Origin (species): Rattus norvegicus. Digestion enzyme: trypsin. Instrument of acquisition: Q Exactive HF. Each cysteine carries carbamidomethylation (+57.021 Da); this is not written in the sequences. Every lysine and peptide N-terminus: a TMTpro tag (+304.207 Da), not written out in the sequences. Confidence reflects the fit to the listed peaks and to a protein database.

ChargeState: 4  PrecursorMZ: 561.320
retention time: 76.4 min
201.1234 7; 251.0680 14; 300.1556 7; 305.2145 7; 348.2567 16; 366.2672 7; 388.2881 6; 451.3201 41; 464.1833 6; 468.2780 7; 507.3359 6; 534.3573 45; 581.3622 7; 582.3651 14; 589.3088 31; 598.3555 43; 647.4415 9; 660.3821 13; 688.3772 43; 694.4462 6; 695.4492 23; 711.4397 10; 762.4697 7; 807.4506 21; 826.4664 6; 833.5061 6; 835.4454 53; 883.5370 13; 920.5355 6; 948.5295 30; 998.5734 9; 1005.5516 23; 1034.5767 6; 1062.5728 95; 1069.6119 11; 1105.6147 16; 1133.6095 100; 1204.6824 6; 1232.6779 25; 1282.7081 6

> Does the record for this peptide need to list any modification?
Yes, this peptide has oxidation on M2 and oxidation on M14.

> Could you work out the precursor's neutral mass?
2241.251 Da [(m/z − 1.00728) × 4].

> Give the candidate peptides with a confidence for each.
1. HM[Oxidation]VFLGGAVLADIM[Oxidation]K 98%

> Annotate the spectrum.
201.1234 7 [?]; 251.0680 14 [?]; 300.1556 7 [LAD internal]; 305.2145 7 [whole tag]; 348.2567 16 [?]; 366.2672 7 [?]; 388.2881 6 [?]; 451.3201 41 [y1+]; 464.1833 6 [?]; 468.2780 7 [?]; 507.3359 6 [?]; 534.3573 45 [y2-CH4SO+]; 581.3622 7 [?]; 582.3651 14 [?]; 589.3088 31 [b2+]; 598.3555 43 [y2+]; 647.4415 9 [y3-CH4SO+]; 660.3821 13 [a3+]; 688.3772 43 [b3+]; 694.4462 6 [?]; 695.4492 23 [?]; 711.4397 10 [y3+]; 762.4697 7 [y4-CH4SO+]; 807.4506 21 [a4+]; 826.4664 6 [y4+]; 833.5061 6 [y5-CH4SO+]; 835.4454 53 [b4+]; 883.5370 13 [?]; 920.5355 6 [a5+]; 948.5295 30 [b5+]; 998.5734 9 [b7-CH4SO+]; 1005.5516 23 [b6+]; 1034.5767 6 [a7+]; 1062.5728 95 [b7+]; 1069.6119 11 [b8-CH4SO+]; 1105.6147 16 [a8+]; 1133.6095 100 [b8+]; 1204.6824 6 [a9+]; 1232.6779 25 [b9+]; 1282.7081 6 [?]

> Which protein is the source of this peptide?
Actin-related protein 2 (Actr2, Q5M7U6), residues 352 to 366.